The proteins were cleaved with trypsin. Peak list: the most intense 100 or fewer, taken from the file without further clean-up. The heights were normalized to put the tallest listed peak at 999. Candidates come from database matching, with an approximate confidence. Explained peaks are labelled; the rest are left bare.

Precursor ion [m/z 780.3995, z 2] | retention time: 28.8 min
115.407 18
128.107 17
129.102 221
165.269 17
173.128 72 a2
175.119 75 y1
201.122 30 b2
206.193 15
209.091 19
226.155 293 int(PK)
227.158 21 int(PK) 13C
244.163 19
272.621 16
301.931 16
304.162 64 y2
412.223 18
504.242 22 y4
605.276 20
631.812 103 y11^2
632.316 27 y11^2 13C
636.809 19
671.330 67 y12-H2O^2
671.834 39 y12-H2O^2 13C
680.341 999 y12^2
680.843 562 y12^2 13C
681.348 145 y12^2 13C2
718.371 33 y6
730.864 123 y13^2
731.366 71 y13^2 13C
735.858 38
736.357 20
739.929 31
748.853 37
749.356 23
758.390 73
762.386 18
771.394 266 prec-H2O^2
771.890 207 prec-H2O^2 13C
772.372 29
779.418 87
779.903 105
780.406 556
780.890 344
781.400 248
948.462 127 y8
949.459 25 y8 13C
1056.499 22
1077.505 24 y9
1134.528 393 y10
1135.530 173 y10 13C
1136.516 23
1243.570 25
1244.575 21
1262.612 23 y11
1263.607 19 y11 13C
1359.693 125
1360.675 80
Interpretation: VTPKGETELTAEER [confident]
PTMs: none
Formula: C65H110N18O26
Calculated monoisotopic mass: 1558.7839 Da
Explained intensity: 63%
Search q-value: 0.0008
Measured neutral mass: 1558.784 Da